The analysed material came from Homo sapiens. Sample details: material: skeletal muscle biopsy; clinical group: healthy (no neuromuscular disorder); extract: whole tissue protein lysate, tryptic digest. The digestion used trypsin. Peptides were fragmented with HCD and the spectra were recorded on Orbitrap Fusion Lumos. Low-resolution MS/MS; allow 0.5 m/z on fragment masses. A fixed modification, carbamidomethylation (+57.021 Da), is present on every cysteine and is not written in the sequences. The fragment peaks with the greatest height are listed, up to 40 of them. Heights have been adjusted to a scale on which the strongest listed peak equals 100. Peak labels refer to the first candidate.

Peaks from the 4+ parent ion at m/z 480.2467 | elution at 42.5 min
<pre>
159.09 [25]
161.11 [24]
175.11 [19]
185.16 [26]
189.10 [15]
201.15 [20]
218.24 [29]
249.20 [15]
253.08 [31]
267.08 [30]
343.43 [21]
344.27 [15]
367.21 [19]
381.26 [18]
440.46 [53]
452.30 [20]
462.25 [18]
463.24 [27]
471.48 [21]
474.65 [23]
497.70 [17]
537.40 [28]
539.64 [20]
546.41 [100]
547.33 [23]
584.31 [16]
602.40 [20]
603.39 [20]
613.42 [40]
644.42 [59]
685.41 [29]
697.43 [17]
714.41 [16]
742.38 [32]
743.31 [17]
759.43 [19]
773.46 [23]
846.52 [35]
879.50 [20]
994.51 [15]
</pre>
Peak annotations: 175.11: y1 +R, 613.42: y4 +YQF, 742.38: y5 +E, 879.50: y6 +H, 994.51: y7 +D, 497.70: y7^2, 546.41: y8^2 +P, 714.41: b6, 463.24: b8^2 +LP, 584.31: b5-NH3, 697.43: b6-NH3, 644.42: b11-H2O^2, 743.31: y5 13C
Sequence: MKVQNLLPDHEYQFR 99%
Monoisotopic mass: 1916.9567 Da | Intensity explained: 38% | Bond coverage: 7 of 14 | Protein: Titin (TTN, Q8WZ42) | Position in protein: 19382-19396 | Protein's organism: Homo sapiens | Observed mass: 1916.958 Da | Stretches of unproven order: M1-L6, Y12-F14